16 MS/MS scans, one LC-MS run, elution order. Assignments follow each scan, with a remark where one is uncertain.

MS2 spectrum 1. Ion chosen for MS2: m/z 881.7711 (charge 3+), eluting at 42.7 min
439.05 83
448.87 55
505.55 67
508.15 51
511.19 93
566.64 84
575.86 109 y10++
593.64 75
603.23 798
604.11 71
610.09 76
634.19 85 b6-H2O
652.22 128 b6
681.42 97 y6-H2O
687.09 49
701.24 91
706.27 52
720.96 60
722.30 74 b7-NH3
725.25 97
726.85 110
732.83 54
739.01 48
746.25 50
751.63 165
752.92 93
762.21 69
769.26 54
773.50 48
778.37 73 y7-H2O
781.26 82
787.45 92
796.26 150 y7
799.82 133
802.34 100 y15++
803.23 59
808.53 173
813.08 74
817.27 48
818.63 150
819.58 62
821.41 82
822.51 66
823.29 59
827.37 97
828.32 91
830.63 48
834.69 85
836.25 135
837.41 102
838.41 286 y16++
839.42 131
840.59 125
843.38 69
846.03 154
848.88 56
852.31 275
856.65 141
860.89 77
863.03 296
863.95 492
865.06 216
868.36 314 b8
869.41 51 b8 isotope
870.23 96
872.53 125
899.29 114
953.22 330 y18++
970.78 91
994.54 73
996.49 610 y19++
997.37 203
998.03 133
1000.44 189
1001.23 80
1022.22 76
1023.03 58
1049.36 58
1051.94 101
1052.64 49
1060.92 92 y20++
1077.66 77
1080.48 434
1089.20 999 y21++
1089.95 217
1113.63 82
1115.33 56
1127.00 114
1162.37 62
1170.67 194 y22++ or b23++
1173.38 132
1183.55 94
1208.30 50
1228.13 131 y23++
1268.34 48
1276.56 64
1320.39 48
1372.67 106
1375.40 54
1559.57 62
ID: TSDYGQSETATPALAQ[+0.9840]PQPAKPVER
Probability: 85%
Competing matches: TSDYGQSETATPALAQPQ[+0.9840]PAKPVER 15%
The peaks do not settle the modification site.
Modifications: deamidation on Q16
Neutral mass: 2642.291 Da

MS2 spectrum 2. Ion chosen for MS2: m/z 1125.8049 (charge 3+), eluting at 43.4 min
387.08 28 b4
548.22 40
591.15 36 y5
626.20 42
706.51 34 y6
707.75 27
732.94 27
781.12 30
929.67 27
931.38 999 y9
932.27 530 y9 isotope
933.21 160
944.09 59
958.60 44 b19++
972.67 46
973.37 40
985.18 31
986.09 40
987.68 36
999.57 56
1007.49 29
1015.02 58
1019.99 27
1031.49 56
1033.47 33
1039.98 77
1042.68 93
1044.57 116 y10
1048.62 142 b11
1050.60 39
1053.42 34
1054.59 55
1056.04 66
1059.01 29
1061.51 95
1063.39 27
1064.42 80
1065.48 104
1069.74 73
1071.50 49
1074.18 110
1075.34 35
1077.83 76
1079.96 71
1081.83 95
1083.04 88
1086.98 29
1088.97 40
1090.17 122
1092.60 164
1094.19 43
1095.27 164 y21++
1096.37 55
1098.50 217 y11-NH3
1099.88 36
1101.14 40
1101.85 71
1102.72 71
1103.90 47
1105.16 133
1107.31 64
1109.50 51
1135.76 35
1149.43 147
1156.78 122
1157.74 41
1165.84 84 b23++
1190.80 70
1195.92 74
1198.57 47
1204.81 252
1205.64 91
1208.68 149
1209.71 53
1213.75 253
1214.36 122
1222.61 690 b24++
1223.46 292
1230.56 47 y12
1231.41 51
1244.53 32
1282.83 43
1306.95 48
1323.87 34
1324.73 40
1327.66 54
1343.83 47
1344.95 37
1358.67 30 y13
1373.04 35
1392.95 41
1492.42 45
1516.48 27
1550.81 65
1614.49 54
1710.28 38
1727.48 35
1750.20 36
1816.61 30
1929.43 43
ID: EAEGEGN[+0.9840]TGSDHQSTELDGTQDAIPAGDESEAR as its M+1 isotope
Probability: 85%
Competing matches: EAEGEGNTGSDHQ[+0.9840]STELDGTQDAIPAGDESEAR as its M+1 isotope 5%
Modifications: deamidation on N7
Neutral mass: 3374.393 Da (M+1 peak)

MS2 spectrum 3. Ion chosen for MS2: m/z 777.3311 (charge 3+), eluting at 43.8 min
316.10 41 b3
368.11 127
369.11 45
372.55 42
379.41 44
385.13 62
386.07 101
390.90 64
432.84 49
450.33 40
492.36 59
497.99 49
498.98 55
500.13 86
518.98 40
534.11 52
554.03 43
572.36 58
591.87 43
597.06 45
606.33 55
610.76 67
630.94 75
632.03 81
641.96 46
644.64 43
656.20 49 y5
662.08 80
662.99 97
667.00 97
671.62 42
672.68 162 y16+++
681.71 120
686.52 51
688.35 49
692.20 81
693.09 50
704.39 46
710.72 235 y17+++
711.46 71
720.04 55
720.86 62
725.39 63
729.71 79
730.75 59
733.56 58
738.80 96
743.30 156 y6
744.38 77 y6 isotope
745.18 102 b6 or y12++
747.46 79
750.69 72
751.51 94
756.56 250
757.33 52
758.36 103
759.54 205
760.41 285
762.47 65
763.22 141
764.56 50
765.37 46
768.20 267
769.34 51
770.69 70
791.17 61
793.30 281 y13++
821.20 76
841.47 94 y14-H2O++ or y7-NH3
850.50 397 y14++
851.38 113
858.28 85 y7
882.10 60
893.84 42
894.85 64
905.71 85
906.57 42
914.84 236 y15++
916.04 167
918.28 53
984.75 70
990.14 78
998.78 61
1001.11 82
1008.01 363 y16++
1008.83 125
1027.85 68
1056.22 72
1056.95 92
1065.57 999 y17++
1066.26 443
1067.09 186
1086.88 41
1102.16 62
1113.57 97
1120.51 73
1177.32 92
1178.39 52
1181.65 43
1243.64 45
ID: SLDWENPTEREDDSDKYCK
Probability: 99%
Modifications: none
Neutral mass: 2328.971 Da

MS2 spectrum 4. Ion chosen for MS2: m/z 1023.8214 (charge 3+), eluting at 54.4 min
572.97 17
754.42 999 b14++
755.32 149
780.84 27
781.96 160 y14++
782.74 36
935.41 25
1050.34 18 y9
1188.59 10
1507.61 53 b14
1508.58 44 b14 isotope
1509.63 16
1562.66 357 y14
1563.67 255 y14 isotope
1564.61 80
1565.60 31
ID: FSPDDKLLASC[+57.0215]SADGTLKLWDATSAN[+0.9840]ER
Probability: 50%
Neutral mass: 3068.442 Da

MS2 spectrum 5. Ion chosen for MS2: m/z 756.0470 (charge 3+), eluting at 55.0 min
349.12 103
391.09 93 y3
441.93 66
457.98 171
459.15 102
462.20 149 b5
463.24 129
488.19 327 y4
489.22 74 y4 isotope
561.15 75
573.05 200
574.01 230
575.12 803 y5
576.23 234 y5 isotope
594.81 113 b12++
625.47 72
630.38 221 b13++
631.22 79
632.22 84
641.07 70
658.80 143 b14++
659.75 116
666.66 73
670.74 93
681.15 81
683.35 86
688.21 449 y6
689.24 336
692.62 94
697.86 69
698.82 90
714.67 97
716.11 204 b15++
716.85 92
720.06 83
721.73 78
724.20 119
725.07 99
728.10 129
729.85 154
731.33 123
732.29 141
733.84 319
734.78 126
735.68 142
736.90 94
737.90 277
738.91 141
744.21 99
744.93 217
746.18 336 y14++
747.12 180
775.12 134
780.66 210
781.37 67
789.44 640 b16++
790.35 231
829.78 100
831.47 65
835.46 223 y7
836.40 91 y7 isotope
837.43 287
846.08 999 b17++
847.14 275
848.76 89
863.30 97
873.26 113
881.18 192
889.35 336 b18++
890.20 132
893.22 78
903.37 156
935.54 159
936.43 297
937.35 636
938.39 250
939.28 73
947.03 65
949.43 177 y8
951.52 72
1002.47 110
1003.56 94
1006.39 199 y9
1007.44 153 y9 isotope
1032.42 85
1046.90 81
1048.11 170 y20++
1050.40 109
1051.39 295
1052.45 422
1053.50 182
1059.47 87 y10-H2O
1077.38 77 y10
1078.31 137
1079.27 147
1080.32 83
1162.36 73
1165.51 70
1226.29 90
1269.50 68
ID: VAGHPDVVIN[+0.9840]NAAGNFISPSER as its M+1 isotope
Probability: 90%
Modifications: deamidation on N10
Neutral mass: 2265.119 Da (M+1 peak)

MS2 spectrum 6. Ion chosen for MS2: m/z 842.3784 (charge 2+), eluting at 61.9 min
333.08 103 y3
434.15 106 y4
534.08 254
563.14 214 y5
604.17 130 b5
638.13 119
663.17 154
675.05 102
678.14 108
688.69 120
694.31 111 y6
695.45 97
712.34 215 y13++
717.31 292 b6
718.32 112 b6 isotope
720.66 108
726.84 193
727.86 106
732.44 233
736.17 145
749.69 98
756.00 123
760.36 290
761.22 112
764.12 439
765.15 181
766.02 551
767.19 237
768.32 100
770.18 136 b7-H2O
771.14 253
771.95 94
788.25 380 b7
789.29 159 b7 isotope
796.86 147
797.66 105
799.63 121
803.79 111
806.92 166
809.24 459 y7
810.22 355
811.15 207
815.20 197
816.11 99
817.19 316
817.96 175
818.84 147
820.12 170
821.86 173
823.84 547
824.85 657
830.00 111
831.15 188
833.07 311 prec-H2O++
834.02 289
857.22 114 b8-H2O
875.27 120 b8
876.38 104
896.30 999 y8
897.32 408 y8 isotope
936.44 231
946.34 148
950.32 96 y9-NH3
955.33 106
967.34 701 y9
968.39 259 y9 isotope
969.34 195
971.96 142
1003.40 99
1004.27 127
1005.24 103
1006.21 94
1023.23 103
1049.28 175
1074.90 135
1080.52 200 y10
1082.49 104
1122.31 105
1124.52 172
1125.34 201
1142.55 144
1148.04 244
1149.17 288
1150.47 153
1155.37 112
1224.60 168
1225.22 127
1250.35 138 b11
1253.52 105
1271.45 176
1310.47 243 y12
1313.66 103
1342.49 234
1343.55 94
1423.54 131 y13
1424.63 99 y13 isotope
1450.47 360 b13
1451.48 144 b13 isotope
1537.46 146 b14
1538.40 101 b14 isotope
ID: MEIN[+0.9840]DLASN[+0.9840]METVSK
Probability: 95%
Modifications: deamidation on N4 and deamidation on N9
Neutral mass: 1682.742 Da

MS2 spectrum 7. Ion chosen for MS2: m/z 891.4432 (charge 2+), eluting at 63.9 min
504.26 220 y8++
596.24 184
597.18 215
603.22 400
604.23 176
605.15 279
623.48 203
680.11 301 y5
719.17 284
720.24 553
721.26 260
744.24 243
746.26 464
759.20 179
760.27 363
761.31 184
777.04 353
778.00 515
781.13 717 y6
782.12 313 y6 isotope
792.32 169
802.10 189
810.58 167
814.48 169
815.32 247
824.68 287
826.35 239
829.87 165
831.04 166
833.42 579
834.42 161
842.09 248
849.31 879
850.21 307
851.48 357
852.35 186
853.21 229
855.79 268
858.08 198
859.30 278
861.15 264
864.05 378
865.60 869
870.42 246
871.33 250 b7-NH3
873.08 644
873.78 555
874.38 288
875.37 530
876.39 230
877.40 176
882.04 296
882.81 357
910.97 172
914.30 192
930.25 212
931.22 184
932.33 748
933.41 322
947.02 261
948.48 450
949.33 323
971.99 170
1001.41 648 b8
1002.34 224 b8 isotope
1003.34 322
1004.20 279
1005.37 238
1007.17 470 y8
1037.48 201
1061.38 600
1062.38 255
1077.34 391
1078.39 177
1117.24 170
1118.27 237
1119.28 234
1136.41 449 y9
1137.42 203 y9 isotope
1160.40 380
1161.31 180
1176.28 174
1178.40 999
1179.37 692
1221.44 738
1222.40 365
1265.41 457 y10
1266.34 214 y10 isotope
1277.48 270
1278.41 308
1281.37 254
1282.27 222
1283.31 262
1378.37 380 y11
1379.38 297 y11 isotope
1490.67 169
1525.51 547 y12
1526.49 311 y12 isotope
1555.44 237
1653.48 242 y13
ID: KQFLEELLTTQ[+0.9840]C[+57.0215]DR
Probability: 70%
Neutral mass: 1780.872 Da

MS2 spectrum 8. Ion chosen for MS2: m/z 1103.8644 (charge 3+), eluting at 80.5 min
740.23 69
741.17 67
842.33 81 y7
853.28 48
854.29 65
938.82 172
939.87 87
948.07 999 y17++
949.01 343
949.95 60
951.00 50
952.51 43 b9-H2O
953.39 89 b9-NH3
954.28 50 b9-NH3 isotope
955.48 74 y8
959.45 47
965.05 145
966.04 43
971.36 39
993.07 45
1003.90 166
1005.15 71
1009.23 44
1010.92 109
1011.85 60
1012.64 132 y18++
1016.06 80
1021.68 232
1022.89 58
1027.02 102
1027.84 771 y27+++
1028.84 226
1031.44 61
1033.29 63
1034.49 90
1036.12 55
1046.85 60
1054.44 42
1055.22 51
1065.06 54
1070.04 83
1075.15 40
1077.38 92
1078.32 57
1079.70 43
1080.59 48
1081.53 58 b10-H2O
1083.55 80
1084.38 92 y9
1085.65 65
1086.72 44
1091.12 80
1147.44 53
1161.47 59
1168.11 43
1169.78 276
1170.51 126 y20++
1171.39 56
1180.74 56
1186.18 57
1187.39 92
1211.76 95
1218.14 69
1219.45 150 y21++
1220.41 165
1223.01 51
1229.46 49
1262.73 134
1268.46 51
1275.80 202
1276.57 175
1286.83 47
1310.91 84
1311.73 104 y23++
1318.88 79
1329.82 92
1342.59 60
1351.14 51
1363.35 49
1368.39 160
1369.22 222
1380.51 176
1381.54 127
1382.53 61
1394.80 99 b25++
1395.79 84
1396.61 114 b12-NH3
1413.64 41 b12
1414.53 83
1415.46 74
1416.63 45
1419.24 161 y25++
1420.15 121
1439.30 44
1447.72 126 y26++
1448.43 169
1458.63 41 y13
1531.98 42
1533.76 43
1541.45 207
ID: EVWGTNALVEWQPPKDDGN[+0.9840]SEITGYFVQK as its M+1 isotope
Probability: 85%
Competing matches: EVWGTNALVEWQ[+0.9840]PPKDDGNSEITGYFVQK as its M+1 isotope 5%
Modifications: deamidation on N19
Neutral mass: 3308.571 Da (M+1 peak)

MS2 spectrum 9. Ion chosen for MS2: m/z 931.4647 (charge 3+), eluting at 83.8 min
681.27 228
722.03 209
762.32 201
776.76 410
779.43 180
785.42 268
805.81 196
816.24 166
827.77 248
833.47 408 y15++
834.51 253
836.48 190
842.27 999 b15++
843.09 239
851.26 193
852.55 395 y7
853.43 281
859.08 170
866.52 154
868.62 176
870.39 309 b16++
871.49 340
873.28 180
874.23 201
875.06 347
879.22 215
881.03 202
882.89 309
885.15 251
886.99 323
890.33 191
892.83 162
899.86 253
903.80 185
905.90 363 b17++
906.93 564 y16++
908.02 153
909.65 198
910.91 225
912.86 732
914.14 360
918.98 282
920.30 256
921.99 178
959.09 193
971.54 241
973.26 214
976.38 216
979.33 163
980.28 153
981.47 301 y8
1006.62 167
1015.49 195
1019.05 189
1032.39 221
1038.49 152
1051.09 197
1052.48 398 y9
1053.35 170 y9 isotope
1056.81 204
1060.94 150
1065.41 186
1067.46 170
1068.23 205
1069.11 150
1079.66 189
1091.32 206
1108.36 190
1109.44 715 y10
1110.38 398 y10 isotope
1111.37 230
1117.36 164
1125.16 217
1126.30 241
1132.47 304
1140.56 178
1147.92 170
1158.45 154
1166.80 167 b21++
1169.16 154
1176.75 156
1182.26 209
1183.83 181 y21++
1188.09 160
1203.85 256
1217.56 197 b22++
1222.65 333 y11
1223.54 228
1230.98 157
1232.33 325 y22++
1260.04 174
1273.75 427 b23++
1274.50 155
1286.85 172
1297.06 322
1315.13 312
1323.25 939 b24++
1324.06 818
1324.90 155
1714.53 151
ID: DNVPFHGLVFPC[+57.0215]SVLGAEDNYTLVK as its M+1 isotope
Probability: 90%
Modifications: carbamidomethylation on C12
Neutral mass: 2791.372 Da (M+1 peak)

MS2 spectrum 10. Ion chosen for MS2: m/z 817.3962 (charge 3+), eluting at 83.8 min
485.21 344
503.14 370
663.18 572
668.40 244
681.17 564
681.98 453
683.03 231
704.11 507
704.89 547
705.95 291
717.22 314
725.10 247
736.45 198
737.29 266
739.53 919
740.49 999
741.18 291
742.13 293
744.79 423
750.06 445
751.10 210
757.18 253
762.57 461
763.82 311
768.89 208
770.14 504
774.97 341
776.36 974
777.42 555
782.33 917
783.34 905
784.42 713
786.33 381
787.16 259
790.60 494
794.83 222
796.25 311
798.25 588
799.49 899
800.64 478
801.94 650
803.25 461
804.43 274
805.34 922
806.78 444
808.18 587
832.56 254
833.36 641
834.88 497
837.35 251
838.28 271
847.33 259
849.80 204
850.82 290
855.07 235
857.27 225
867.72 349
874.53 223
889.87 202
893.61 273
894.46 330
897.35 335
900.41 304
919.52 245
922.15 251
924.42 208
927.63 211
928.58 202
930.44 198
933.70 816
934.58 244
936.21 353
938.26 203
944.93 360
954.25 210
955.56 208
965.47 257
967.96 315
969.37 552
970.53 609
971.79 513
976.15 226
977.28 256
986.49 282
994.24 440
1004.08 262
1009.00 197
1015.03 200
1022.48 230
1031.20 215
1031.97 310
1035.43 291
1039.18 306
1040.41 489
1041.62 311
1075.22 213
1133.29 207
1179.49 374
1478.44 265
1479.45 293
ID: unassigned
Neutral mass: 2449.167 Da

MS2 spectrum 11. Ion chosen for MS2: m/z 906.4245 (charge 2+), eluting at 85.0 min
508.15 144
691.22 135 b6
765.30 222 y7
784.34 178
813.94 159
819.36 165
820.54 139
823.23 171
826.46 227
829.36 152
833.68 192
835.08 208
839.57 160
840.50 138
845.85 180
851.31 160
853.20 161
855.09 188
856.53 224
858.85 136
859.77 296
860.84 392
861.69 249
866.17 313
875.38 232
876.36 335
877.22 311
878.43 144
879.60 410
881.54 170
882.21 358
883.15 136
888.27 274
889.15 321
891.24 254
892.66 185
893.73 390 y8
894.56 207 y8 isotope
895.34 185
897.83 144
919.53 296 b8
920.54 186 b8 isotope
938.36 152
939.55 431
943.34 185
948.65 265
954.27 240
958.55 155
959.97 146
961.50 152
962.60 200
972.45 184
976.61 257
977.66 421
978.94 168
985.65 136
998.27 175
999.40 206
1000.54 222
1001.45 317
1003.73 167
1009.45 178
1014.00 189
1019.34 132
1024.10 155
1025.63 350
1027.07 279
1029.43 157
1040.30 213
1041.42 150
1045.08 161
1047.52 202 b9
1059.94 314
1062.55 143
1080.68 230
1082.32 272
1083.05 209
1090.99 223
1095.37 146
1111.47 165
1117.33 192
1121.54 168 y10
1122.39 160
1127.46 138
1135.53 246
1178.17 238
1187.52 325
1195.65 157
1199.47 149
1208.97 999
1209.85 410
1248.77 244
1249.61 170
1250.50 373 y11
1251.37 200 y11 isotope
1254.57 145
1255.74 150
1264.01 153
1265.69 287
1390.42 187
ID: MVTMVEIDQMVIDGCK
Probability: 25%
Neutral mass: 1810.834 Da

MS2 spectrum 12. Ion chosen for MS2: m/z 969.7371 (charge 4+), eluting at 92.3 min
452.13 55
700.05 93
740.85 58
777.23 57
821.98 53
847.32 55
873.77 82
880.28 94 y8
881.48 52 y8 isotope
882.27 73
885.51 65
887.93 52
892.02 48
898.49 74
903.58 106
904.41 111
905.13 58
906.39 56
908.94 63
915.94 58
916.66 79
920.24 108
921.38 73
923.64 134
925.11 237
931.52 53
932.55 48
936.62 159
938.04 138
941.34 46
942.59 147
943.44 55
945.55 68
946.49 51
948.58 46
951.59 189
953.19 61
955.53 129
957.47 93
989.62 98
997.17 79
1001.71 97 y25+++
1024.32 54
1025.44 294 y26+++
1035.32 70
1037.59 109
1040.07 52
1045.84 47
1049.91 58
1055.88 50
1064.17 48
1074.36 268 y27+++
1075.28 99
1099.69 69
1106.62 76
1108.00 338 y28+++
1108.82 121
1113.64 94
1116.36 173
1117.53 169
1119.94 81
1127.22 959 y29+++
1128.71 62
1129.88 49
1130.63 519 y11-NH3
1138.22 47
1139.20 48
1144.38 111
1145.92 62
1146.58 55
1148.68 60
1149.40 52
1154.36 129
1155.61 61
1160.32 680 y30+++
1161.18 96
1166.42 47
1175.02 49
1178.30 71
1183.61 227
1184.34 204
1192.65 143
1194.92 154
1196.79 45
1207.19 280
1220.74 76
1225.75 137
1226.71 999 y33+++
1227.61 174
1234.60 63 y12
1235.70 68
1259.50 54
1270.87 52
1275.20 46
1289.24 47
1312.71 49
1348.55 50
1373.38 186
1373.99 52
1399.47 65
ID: VVGAAVGTFAWYLTYGSWYHQPWSPGIPGHGLFPR as its M+1 isotope
Probability: 85%
Modifications: none
Neutral mass: 3874.919 Da (M+1 peak)

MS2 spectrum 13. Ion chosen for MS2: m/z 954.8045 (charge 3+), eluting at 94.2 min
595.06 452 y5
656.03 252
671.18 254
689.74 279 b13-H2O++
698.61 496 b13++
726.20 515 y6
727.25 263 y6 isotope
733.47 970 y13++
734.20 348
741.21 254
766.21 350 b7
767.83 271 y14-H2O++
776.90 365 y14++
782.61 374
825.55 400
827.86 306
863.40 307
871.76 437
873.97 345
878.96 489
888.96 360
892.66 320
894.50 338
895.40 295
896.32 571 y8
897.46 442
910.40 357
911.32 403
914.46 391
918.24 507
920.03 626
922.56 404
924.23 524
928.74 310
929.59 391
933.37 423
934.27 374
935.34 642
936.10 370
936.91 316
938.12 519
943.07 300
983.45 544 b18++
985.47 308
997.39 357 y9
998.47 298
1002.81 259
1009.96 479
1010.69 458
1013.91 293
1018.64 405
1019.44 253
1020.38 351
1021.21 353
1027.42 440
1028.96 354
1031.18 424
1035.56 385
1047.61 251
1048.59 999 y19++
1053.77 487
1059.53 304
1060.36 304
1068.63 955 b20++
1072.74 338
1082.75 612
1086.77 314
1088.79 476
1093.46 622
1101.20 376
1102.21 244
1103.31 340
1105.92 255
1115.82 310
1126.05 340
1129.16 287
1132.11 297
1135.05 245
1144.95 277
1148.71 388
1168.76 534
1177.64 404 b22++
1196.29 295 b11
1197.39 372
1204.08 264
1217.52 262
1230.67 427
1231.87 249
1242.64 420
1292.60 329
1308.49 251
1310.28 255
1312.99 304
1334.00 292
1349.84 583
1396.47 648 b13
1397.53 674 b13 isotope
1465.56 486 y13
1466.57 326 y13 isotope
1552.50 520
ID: THPSQSQPFADLSPEELTAVMSFLTK as its M+1 isotope
Probability: 85%
Modifications: none
Neutral mass: 2861.392 Da (M+1 peak)

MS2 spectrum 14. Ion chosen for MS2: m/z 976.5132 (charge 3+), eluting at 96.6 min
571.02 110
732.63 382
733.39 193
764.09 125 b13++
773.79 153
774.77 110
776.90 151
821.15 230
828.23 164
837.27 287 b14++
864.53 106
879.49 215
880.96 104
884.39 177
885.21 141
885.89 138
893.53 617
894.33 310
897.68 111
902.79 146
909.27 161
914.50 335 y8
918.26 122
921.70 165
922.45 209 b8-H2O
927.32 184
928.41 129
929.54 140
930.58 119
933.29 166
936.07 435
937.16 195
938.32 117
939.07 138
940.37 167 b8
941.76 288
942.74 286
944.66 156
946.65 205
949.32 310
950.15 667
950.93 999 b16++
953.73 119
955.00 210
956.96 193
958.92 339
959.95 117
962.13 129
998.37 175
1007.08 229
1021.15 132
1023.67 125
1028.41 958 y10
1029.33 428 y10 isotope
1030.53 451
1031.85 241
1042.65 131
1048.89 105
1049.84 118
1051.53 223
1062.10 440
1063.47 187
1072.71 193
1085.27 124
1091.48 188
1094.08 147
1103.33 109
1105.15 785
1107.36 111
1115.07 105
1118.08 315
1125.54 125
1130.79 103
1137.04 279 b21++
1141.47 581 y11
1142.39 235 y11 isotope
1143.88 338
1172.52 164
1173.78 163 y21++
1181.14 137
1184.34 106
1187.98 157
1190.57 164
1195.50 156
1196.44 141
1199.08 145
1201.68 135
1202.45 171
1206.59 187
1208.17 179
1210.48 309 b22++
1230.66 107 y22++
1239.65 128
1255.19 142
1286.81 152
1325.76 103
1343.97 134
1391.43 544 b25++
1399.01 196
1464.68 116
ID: IQLINNMLDKVN[+0.9840]EM[+15.9949]IIGGGMAFTFLK
Probability: 25%
Competing matches: IQLINN[+0.9840]MLDKVNEM[+15.9949]IIGGGMAFTFLK 25%; IQLINNMLDKVNEM[+15.9949]IIGGGMAFTFLK as its M+1 isotope 15%; IQLIN[+0.9840]NMLDKVNEM[+15.9949]IIGGGMAFTFLK 15%
Neutral mass: 2926.518 Da

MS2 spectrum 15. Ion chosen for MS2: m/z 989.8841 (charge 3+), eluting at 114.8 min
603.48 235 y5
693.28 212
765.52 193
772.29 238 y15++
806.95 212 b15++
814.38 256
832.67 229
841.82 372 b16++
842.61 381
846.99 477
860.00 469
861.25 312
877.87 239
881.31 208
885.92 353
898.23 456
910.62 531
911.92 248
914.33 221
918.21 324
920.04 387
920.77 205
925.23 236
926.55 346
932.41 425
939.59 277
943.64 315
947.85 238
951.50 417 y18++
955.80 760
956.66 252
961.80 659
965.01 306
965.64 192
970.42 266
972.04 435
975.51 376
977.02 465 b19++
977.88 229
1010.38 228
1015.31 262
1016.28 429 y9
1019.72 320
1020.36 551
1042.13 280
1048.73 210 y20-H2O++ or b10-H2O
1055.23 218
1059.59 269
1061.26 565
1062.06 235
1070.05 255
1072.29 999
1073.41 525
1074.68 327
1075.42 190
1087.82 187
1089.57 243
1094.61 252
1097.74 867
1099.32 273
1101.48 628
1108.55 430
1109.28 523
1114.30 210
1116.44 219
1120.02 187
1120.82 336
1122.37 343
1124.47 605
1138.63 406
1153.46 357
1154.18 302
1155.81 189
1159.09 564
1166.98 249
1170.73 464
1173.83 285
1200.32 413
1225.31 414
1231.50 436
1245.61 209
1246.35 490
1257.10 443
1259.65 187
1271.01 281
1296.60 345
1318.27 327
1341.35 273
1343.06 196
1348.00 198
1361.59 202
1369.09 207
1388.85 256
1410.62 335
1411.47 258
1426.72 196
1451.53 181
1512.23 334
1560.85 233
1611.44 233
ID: LITVNTPDLVLFVGEALVGNEAVDQ[+0.9840]LVK
Probability: 10%
Competing matches: LITVNTPDLVLFVGEALVGNEAVDQLVK as its M+1 isotope 10%; LITVNTPDLVLFVGEALVGN[+0.9840]EAVDQLVK 5%
Neutral mass: 2966.630 Da

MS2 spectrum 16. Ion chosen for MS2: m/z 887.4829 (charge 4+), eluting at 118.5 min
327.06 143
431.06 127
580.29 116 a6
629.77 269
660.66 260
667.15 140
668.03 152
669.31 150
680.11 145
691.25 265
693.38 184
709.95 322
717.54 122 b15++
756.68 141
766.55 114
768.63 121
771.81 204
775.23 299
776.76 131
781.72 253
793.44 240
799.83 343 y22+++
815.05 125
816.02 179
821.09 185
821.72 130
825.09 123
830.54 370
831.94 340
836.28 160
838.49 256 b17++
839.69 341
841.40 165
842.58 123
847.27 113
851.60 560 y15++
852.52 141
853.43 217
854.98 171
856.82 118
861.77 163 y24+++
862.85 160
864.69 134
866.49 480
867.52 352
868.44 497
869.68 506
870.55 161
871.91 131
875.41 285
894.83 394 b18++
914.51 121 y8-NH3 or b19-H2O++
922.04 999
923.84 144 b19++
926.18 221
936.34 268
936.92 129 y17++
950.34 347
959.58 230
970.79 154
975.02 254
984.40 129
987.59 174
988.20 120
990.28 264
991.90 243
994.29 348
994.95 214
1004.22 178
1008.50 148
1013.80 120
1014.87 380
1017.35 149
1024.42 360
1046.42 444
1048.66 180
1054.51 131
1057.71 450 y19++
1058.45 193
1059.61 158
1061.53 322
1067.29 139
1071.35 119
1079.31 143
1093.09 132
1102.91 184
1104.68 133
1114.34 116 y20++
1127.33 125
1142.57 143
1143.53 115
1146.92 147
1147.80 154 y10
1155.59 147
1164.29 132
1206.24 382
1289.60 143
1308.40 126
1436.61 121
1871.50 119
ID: NDLAHGVNSGQGLGIEIIGTLQLVLCVLATTDRR
Probability: 85%
Modifications: none
Neutral mass: 3545.902 Da

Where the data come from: Cleaved with trypsin. The experiment used CID for fragmentation. MS2 resolution: low (0.5 m/z tolerance).